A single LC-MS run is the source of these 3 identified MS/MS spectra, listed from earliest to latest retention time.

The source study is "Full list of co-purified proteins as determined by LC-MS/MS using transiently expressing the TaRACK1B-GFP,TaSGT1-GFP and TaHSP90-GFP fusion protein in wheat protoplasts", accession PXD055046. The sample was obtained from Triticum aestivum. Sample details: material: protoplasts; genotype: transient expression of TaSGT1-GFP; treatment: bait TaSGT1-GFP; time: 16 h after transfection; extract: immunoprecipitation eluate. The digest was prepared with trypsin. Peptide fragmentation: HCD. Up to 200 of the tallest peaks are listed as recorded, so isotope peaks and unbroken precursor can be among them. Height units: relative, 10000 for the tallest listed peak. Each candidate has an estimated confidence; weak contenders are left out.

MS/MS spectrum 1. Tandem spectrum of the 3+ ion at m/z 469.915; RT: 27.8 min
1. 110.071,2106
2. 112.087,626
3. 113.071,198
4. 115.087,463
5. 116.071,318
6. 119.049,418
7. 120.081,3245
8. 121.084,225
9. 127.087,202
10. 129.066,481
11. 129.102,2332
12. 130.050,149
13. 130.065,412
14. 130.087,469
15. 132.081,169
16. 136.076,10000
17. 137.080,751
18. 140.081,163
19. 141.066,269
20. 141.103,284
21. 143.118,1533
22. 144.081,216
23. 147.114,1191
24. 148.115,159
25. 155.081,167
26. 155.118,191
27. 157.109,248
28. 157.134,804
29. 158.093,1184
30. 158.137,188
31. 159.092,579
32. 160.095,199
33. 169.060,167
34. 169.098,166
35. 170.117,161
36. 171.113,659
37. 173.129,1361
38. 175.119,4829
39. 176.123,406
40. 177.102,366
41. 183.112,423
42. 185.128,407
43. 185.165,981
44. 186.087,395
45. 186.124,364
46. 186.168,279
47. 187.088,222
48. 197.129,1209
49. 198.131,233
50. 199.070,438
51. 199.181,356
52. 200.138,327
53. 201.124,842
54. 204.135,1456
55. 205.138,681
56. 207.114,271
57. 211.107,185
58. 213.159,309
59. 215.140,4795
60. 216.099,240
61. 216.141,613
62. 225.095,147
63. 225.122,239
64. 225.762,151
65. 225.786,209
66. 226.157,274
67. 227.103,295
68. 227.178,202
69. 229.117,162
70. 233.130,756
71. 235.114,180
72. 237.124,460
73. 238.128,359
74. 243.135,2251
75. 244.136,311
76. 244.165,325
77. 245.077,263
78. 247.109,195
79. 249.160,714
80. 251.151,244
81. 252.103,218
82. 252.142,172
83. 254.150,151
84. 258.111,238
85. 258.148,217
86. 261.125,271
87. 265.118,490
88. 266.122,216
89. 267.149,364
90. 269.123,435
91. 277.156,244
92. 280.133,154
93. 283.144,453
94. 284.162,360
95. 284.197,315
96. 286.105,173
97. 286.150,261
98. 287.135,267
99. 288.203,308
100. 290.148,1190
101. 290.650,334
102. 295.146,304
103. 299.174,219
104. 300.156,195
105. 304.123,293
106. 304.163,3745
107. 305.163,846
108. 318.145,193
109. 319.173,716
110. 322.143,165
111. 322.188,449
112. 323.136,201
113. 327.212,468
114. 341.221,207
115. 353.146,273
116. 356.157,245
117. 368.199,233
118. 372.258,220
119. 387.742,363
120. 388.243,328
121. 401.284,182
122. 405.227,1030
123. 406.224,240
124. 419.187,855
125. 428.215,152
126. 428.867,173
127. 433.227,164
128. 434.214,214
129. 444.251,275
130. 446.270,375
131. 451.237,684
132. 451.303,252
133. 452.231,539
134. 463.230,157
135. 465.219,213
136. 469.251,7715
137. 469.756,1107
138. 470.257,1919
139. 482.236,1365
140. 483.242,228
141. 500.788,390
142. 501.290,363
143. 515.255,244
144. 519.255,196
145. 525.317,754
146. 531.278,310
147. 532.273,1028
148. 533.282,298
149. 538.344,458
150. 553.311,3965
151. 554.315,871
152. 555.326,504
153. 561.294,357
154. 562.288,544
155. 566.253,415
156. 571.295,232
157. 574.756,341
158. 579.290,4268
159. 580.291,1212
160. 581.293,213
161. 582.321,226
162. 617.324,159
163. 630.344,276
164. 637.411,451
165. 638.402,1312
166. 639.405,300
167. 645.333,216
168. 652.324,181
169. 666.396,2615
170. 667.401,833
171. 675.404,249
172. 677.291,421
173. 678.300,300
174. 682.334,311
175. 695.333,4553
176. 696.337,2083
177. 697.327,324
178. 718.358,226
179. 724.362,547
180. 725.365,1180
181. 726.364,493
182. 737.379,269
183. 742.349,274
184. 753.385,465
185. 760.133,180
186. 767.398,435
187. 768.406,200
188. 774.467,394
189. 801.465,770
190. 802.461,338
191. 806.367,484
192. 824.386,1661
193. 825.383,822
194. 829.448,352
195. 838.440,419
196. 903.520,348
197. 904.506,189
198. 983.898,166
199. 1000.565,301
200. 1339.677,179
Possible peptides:
- RVAPELYPYGSR, probable, 90%
Fragment matches: 175.119 [y1 +R], 319.173 [y3 +GS], 482.236 [y4 +Y], 579.290 [y5 +P], 290.148 [y5^2], 742.349 [y6 +Y], 327.212 [b3 +RVA], 553.311 [b5 +PE], 277.156 [b5^2], 666.396 [b6 +L], 617.324 [b11^2], 157.109 [y1-H2O], 158.093 [y1-NH3], 120.081 [b2-NH3^2], 406.224 [b7-H2O^2], 525.317 [a5], 638.402 [a6], 318.145 [int(PYG)], 112.087 [Imm-R-NH3], 136.076 [Imm-Y], 137.080 [Imm-Y isotope], 176.123 [y1 isotope], 290.650 [y5^2 isotope], 483.242 [y4 isotope], 554.315 [b5 isotope], 580.291 [y5 isotope], 581.293 [y5 2nd isotope], 639.405 [a6 isotope], 667.401 [b6 isotope]

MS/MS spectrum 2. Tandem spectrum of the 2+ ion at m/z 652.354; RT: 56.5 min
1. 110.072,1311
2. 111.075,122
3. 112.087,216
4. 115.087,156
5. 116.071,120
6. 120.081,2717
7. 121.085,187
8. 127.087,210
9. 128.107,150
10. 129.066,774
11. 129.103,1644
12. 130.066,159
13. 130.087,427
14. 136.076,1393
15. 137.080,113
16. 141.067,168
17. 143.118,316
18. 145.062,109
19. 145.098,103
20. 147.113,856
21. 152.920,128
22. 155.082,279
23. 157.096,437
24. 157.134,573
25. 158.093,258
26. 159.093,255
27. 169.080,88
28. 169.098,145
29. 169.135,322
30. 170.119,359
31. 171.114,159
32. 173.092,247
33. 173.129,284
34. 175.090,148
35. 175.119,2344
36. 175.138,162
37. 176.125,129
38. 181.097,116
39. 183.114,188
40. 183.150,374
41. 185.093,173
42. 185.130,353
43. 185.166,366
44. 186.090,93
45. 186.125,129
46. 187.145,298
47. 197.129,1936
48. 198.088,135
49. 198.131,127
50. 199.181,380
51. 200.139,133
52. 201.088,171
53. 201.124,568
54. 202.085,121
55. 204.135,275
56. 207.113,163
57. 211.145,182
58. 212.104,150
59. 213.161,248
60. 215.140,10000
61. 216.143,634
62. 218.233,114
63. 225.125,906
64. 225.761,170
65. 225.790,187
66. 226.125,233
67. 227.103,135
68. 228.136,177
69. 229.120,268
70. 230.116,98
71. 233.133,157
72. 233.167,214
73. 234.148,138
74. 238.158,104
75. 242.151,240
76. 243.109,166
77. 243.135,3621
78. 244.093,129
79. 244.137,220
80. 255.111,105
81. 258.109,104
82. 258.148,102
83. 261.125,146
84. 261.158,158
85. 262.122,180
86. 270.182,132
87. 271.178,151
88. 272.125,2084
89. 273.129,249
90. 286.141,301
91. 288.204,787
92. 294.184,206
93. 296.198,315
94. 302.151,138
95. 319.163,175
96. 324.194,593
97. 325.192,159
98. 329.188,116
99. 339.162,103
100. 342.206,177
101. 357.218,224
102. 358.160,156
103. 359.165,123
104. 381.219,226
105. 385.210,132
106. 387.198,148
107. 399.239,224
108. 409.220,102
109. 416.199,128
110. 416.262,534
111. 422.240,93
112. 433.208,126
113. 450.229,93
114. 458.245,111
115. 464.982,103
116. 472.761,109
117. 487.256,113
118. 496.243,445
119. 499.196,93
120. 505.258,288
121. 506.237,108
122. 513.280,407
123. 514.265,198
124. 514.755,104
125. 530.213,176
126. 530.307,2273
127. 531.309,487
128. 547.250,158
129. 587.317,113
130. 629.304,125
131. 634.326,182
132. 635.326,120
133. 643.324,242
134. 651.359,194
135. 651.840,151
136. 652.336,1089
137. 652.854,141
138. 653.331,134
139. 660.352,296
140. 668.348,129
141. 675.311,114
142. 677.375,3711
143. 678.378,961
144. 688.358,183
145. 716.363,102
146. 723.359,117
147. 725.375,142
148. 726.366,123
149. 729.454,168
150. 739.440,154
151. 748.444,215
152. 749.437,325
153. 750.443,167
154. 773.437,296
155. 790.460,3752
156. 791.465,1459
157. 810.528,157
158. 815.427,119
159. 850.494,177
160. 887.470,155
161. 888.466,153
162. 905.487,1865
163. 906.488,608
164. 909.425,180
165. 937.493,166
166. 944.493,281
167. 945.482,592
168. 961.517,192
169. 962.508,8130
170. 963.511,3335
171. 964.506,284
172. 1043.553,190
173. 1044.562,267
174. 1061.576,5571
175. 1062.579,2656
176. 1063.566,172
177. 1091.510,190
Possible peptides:
- EIVGDLFNQLR, confident, 99%
Fragment matches: 175.119 [y1 +R], 288.204 [y2 +L], 416.262 [y3 +Q], 530.307 [y4 +N], 677.375 [y5 +F], 790.460 [y6 +L], 905.487 [y7 +D], 962.508 [y8 +G], 1061.576 [y9 +V], 243.135 [b2 +EI], 342.206 [b3 +V], 158.093 [y1-NH3], 271.178 [y2-NH3], 399.239 [y3-NH3], 513.280 [y4-NH3], 660.352 [y5-NH3], 773.437 [y6-NH3], 887.470 [y7-H2O], 944.493 [y8-H2O], 945.482 [y8-NH3], 225.125 [b2-H2O], 324.194 [b3-H2O], 496.243 [b5-H2O], 215.140 [a2], 129.103 [int(VG-CO)], 157.096 [int(VG)], 185.166 [int(IV-CO)], 201.124 [int(DL-CO)], 213.161 [int(IV)], 229.120 [int(DL)], 233.167 [int(LF-CO)], 242.151 [int(QL)], 243.109 [int(NQ)], 261.158 [int(LF)], 262.122 [int(FN)], 270.182 [int(IVG)], 272.125 [int(VGD)], 286.141 [int(GDL)], 385.210 [int(IVGD)], 433.208 [int(GDLF)], 112.087 [Imm-R-NH3], 120.081 [Imm-F], 121.085 [Imm-F isotope], 176.125 [y1 isotope], 216.143 [a2 isotope], 226.125 [b2-H2O isotope], 244.137 [b2 isotope], 273.129 [int(VGD) isotope], 531.309 [y4 isotope], 678.378 [y5 isotope], 791.465 [y6 isotope], 888.466 [y7-H2O isotope], 906.488 [y7 isotope], 963.511 [y8 isotope], 964.506 [y8 2nd isotope], 1062.579 [y9 isotope]

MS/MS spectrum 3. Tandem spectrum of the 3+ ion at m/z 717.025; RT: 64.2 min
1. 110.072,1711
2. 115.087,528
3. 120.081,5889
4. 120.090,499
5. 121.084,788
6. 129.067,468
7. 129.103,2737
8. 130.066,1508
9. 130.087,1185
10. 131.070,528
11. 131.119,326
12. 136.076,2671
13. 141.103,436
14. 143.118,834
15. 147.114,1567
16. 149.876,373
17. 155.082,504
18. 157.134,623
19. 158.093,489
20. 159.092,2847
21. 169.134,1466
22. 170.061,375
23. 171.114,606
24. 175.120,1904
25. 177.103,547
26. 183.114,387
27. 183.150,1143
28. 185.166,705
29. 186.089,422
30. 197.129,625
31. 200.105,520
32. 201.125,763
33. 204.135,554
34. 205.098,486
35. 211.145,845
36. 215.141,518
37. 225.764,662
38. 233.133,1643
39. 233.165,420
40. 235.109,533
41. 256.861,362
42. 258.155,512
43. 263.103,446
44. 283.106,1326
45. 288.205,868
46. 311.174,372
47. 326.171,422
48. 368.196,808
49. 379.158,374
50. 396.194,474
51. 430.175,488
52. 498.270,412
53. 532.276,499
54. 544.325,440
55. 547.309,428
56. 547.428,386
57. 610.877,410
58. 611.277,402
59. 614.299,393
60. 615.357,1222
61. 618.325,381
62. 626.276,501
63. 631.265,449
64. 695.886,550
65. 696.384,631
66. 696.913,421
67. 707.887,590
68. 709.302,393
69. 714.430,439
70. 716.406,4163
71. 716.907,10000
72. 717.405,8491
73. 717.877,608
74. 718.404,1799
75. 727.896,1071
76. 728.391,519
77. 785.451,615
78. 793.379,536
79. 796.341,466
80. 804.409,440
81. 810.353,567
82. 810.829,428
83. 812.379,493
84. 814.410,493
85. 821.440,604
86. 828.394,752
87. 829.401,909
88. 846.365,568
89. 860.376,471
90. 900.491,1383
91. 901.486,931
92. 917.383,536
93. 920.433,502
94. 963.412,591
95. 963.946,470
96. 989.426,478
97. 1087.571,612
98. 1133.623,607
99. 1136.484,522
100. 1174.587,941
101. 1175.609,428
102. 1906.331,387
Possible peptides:
- EHYLSTEEFIDAVAQQLR, confident, 99%
Fragment matches: 175.120 [y1 +R], 288.205 [y2 +L], 544.325 [y4 +QQ], 615.357 [y5 +A], 714.430 [y6 +V], 785.451 [y7 +A], 900.491 [y8 +D], 430.175 [b3 +EHY], 860.376 [b7], 989.426 [b8 +E], 1136.484 [b9 +F], 158.093 [y1-NH3], 110.072 [Imm-H], 120.081 [Imm-F], 136.076 [Imm-Y], 121.084 [Imm-F isotope], 901.486 [y8 isotope]